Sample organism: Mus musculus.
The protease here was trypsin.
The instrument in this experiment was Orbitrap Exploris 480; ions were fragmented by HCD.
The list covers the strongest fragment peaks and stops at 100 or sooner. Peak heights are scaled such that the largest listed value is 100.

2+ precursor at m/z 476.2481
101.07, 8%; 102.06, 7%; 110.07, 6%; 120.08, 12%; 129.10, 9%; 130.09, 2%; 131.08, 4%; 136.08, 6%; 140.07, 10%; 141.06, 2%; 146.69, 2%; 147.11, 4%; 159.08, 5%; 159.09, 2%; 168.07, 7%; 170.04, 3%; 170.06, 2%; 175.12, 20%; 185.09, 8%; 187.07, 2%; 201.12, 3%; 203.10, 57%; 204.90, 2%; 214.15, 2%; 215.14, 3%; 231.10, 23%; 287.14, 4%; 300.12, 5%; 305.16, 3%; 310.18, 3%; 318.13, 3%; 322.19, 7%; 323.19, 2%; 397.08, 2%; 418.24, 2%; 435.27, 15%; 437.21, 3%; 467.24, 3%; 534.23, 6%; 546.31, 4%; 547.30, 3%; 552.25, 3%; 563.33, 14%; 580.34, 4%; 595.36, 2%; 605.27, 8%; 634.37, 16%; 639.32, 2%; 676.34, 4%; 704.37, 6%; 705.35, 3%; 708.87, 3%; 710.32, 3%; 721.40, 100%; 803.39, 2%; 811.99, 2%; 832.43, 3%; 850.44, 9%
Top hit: TESAQLFR
Probability correct: 0.99
Modifications: none | Formula: C41H66N12O14 | Monoisotopic mass: 950.4821 Da | Mass error: -0.5 ppm | Share of listed intensity explained: 72% | Bonds covered: 7 of 7 | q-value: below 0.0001 | Source protein: Sodium/hydrogen exchanger 9 (Slc9a9, Q8BZ00) | Residues: 519-526 | Species: Mus musculus | Measured neutral mass: 950.482 Da | Residues the ladder does not order: none
Peak annotations:
- imm(Q), 101.07
- imm(E), 102.06
- imm(F), 120.08
- internal-SA-28, 131.08
- internal-SA-18, 141.06
- internal-SA, 159.08
- y1, 175.12
- a2, 203.10
- b2, 231.10
- internal-SAQ, 287.14
- b3-18, 300.12
- y2-17, 305.16
- b3, 318.13
- y2, 322.19
- y3-17, 418.24
- y3, 435.27
- precursor-18(2+), 467.24
- y4-17, 546.31
- y4, 563.33
- y5, 634.37
- y6-17, 704.37
- y6, 721.40
- y7-18, 832.43
- y7, 850.44